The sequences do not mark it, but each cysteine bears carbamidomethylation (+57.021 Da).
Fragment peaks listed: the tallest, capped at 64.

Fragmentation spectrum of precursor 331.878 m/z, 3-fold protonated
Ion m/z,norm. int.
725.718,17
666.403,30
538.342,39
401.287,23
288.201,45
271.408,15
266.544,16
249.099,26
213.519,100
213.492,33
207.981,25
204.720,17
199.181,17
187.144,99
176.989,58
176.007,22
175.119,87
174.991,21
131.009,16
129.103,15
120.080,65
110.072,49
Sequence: TLIQHLIR
Certainty: 99%
Mods: none | Molecular formula: C45H80N14O11 | Theoretical neutral mass: 992.6131 Da | Matched intensity: 45% | Bond coverage: 5 of 7 | From protein: Glutamine-dependent NAD(+) synthetase (nadE, P9WJJ3) | Position in protein: 511-518 | Species: Mycobacterium tuberculosis | Measured neutral mass: 992.612 Da | Order taken from the database: T1-I3
Annotated peaks:
* 187.144 = a2
* 175.119 = y1
* 110.072 = immonium H
* 288.201 = y2
* 538.342 = y4
* 666.403 = y5
* 401.287 = y3

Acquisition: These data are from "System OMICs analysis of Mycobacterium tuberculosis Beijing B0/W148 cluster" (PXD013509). Organism(s): Mycobacterium tuberculosis. Sample conditions: material: cells; medium: Middlebrook 7H9 with OADC; extract: whole-cell lysate, in-gel trypsin digest. Protease: trypsin. Measurements were performed with Q Exactive as the instrument.